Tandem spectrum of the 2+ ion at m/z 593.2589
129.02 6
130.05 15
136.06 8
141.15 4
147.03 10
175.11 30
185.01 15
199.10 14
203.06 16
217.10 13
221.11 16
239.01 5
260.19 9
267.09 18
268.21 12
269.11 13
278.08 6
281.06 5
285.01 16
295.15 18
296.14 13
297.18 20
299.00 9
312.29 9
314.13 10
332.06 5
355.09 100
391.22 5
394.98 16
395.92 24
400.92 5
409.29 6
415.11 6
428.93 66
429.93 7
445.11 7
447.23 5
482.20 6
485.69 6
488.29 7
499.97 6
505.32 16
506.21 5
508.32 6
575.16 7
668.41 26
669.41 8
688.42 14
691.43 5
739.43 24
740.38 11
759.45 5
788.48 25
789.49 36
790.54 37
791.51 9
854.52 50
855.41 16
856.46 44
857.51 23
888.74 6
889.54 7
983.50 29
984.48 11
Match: DSEDAYNMLK [99%]
PTMs: none; Formula: C49H76N12O20S; Precursor mass error: +1.1 ppm; Matched intensity: 33%; Protein: dTTP/UTP pyrophosphatase (Ccel_2565, B8I6Q1); Protein's organism: Ruminiclostridium cellulolyticum; Observed mass: 1184.503 Da
Fragment ions:
m/z 130.05: y1-NH3
m/z 136.06: immonium Y
m/z 147.03: y1
m/z 175.11: a2
m/z 185.01: b2-H2O
m/z 203.06: b2
m/z 260.19: y2
m/z 314.13: b3-H2O
m/z 332.06: b3
m/z 391.22: y3
m/z 447.23: b4
m/z 488.29: y4-NH3
m/z 505.32: y4
m/z 506.21: y4 M+1
m/z 668.41: y5
m/z 669.41: y5 M+1
m/z 739.43: y6
m/z 740.38: y6 M+1
m/z 854.52: y7
m/z 855.41: y7 M+1
m/z 983.50: y8
m/z 984.48: y8 M+1

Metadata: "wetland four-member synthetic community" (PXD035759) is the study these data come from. Cell pellets lysed in SDS/DTT buffer at 60 °C, TCA/acetone precipitation, filter-aided sample preparation with Trypsin/LysC digestion; 2D-LC-MS/MS, label-free, on an Orbitrap instrument. Sample conditions: organism: Ruminiclostridium cellulolyticum + Desulfovibrio vulgaris + Methanospirillum hungatei + Methanosaeta concilii; strain: H10 + Hildenborough + JF-1 + GP6; material: cells (quad-culture cell pellet); medium: modified VM medium with 10 g/L cellulose. The peptides result from digestion with trypsin. MS/MS on LTQ Orbitrap Elite, fragmentation by HCD. Expect fragment mass errors of up to 0.5 m/z.